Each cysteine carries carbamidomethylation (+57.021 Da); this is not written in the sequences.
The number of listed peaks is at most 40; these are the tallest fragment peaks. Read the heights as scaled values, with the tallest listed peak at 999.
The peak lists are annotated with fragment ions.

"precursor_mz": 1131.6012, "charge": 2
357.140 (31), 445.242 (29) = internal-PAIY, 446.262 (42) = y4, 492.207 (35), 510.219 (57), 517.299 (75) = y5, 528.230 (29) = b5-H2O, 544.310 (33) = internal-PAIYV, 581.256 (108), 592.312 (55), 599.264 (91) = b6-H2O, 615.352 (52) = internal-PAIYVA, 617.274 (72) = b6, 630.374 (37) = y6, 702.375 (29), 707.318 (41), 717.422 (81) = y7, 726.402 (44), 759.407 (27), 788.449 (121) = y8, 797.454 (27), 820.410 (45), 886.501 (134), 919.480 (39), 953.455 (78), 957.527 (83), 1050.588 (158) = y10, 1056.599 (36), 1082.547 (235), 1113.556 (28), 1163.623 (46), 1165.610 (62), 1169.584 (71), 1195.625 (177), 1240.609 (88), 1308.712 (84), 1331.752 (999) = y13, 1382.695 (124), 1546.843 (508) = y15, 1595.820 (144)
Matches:
- ELDSTAVSQPAIYVASLAAVEK (90%)
PTMs: none; Precursor error: +3.9 ppm; Cleavages seen: 9 of 21; From protein: Malonyl-CoA:ACP transacylase (MAT) domain-containing protein (PPAR00522_LOCUS7849, A0A6U0V705)

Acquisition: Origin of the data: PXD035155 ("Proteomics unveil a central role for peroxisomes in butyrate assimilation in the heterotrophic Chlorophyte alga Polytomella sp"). The sample originates from Polytomella sp. SAG 198.80. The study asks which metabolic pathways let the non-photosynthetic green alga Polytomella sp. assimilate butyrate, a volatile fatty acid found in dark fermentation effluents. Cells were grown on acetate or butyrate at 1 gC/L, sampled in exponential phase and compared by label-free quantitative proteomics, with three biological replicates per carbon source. Conditions of this sample: strain: SAG 198.80; material: cells; medium: HAP medium with acetate (1 gC/L); time: exponential growth phase. The peptides result from digestion with trypsin. The mass spectrometer used for acquisition was Q Exactive HF.